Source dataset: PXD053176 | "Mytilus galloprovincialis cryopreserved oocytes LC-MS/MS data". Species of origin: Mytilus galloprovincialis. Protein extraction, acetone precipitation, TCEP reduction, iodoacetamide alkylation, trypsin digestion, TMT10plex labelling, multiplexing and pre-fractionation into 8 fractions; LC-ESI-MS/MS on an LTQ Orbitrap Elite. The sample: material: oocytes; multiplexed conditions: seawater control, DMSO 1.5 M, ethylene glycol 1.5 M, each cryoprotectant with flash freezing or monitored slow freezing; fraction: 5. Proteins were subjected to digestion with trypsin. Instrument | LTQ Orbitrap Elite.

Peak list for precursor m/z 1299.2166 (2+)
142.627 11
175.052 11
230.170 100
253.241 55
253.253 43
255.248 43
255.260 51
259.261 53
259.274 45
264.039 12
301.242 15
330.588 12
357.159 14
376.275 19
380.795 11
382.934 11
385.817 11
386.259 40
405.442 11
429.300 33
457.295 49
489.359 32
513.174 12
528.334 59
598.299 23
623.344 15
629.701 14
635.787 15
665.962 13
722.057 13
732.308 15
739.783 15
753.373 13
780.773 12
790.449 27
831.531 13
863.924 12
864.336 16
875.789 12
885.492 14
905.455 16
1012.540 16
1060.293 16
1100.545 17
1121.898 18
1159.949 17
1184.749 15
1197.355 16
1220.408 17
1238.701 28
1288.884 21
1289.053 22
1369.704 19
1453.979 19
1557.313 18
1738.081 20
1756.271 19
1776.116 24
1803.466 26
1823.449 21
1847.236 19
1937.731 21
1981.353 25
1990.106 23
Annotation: y(1) +K(+229.16) 376.275, y(2) +L 489.359, y(5) +GED 790.449, y(10)^2 623.344, b(2) +(+229.16)-VG 386.259, b(3) +A 457.295, b(4) +A 528.334, b(8) 1012.540, b(10) +LI 1238.701, a(1) 301.242, a(3) 429.300, internal-PMQ 357.159, internal-PMQQL 598.299, tag ion 230.170
Likeliest peptide: (+229.16)-VGAAPMQQLINAGIDVGEDLK(+229.16)
Assignment confidence: 90%
Chemical formula: C108[13C]8H195N27[15N]2O35S
Bond coverage: 9 of 20
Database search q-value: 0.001
Taxon: Mytilus galloprovincialis